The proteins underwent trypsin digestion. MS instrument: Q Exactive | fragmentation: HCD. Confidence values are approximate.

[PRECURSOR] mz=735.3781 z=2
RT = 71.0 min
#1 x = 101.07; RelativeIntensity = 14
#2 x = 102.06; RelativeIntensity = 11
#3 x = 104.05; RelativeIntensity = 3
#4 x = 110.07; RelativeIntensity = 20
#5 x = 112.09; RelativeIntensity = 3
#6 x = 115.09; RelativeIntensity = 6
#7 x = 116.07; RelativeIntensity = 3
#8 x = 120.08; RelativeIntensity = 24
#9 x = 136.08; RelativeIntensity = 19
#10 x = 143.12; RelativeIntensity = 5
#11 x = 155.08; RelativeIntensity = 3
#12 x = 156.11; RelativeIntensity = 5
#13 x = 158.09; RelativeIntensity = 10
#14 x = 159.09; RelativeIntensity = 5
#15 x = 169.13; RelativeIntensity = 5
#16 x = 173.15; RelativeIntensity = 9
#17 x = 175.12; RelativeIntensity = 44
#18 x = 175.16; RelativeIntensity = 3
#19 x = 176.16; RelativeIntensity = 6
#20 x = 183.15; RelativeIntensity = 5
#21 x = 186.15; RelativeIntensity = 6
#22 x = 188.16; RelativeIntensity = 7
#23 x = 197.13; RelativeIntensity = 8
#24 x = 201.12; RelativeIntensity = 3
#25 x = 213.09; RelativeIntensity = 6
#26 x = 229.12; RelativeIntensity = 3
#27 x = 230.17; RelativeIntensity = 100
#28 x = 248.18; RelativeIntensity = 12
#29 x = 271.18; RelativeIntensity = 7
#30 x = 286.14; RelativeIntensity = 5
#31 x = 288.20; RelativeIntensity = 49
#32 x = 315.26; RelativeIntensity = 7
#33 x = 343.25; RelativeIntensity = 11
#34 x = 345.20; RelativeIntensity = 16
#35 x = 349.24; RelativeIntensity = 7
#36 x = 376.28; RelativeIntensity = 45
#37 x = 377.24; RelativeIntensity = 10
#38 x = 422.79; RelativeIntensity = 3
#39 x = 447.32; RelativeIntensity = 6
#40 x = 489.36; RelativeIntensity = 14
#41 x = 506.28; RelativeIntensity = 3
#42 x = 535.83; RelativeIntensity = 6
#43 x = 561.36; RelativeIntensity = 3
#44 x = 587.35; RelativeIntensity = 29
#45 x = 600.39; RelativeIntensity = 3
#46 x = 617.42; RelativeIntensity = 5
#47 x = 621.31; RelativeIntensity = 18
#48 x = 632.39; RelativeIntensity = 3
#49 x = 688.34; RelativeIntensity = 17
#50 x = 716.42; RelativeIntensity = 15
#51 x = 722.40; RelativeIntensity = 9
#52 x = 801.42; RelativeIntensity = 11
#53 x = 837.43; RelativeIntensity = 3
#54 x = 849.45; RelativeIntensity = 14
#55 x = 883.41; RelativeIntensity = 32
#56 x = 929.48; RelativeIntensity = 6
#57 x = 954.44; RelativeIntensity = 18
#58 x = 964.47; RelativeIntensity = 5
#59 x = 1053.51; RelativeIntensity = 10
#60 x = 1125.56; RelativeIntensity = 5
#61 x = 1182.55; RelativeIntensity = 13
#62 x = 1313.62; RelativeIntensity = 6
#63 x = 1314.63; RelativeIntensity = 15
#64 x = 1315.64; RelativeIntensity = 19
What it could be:
  [TMT6plex]-FEDFDAVEIR | 0.99
Modifications: a TMT 6/10/11-plex tag on the N-terminus
Elemental formula: C64[13C]4H101N14[15N]O21
Calculated mass: 1468.7401 Da
Precursor mass error: +1.1 ppm
Matched intensity: 52%
Backbone bonds with an ion: 8 of 9
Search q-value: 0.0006
Fragment annotation:
175.12: y1
288.20: y2
587.35: y5
849.45: y7
964.47: y8
377.24: b1
506.28: b2
621.31: b3
883.41: b5
954.44: b6
1053.51: b7
1182.55: b8
158.09: y1-NH3
271.18: y2-NH3
349.24: a1
286.14: internal-DAV
102.06: imm(E)
112.09: imm(R-NH3)
120.08: imm(F)
230.17: tag ion